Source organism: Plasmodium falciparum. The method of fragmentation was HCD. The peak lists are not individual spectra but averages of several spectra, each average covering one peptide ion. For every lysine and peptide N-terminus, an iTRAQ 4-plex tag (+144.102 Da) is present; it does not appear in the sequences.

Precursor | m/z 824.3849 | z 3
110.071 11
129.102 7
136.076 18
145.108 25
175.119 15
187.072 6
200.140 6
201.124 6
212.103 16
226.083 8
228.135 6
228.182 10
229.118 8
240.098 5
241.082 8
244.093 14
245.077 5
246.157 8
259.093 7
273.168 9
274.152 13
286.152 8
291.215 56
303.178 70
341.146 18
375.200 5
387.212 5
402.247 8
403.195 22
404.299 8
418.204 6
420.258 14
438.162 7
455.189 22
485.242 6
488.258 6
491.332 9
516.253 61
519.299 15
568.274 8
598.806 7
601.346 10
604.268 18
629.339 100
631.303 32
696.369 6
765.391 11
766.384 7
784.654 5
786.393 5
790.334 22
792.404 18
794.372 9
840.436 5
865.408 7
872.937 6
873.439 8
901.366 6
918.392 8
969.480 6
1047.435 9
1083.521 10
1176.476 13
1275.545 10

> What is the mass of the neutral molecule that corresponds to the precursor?
Evaluating 3 × (m/z − 1.00728) gives 2470.133 Da.

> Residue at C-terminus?
That is arginine (R).

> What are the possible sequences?
QNEIPNENIVEEQGEGEDQR (prob. 0.99)

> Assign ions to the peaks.
- tag ion, 145.108
- y1, 175.119
- int. GE, 187.072
- int. NI-CO, 200.140
- int. VE-CO, 201.124
- int. PN, 212.103
- int. NE-H2O, 226.083
- int. NI, 228.135
- int. VE, 229.118
- int. EE-H2O, 241.082
- int. NE, 244.093
- int. ED, 245.077
- int. EE, 259.093
- b1, 273.168
- y2-NH3, 286.152
- y2, 303.178
- int. PNE, 341.146
- b2, 387.212
- y3, 418.204
- int. PNEN, 455.189
- a3, 488.258
- b3, 516.253
- int. PNENI, 568.274
- a4, 601.346
- y5, 604.268
- b4, 629.339
- y7, 790.334
- b6, 840.436
- y8-NH3, 901.366
- y8, 918.392
- b7, 969.480
- y9, 1047.435
- b8, 1083.521
- y10, 1176.476
- y11, 1275.545

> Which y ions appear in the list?
y1, y2, y3, y5, y7, y8, y9, y10 and y11.